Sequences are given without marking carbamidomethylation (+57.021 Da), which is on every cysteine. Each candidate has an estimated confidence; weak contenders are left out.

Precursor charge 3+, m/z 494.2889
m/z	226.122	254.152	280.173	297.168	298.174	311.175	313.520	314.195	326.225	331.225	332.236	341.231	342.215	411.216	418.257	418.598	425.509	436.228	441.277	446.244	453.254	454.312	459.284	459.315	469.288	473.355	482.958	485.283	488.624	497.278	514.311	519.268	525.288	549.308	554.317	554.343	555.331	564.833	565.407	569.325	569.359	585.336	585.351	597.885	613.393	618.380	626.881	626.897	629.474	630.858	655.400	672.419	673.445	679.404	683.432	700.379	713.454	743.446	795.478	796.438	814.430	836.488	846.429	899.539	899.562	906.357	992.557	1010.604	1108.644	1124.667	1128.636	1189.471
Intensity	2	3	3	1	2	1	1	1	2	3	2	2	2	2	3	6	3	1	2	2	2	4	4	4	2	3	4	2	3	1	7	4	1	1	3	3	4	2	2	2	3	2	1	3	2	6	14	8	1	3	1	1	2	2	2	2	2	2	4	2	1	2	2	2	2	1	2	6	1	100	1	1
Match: DLKPQNLLIDRR
Confidence in the match: near certain
Modified residues: none
Chemical formula: C64H113N21O19
Calculated monoisotopic mass: 1479.8522 Da
Precursor mass error: -4.9 ppm
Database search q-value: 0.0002
Explained peaks: 1124.667 y9, 626.881 y10^2, 514.311 y8^2, 618.380 y10-17^2, 1010.604 y8-17, 331.225 y2, 280.173 y4^2, 418.257 y10^3, 488.624 parent-17^3, 554.317 y9-17^2, 441.277 y7-18^2, 446.244 y3, 226.122 internal PQ, 453.254 b8-17^2, 899.539 y7, 683.432 y11^2, 655.400 y5-17, 314.195 y2-17, 672.419 y5

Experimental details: Sample: Arabidopsis thaliana. Seedling proteins extracted in sucrose/Tris buffer, anti-GFP magnetic bead immunoprecipitation, DTT reduction, iodoacetamide alkylation, trypsin digestion; Easy-nLC 1200 coupled to timsTOF Pro LC-MS/MS. Recorded for this sample: material: seedlings; time: 10 days; extract: anti-GFP immunoprecipitation. The proteins were cleaved with trypsin. Instrument: timsTOF Pro, CID.